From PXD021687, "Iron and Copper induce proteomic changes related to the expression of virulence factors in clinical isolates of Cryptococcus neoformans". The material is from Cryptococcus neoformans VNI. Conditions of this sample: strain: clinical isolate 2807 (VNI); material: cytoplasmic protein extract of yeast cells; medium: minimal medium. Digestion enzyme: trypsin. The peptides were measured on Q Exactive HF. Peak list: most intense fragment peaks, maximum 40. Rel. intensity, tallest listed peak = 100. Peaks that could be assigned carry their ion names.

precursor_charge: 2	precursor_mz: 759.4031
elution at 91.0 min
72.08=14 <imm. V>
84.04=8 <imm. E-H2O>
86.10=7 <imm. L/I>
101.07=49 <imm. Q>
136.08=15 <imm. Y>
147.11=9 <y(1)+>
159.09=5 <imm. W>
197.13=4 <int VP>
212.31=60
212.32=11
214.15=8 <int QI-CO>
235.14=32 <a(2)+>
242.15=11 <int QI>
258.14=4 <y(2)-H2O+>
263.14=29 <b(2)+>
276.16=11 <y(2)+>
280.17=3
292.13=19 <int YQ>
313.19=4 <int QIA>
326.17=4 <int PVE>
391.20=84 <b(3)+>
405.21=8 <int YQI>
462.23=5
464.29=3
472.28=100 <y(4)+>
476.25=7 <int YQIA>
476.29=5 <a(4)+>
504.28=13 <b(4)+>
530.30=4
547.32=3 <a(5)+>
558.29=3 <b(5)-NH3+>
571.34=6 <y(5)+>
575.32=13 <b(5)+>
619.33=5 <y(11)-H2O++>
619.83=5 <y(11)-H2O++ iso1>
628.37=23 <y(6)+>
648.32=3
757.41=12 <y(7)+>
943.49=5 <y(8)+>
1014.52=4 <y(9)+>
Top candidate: VYQIAWEGVPVEK [secure, 99%]
Modifications: none; Mass error: -0.6 ppm; Share of listed intensity explained: 86%; Bond coverage: 10 of 12; Protein match: Glycerol-3-phosphate dehydrogenase [NAD(+)] (CNAG_00121, J9VD92); Residues: 327-339; Precursor neutral mass: 1516.792 Da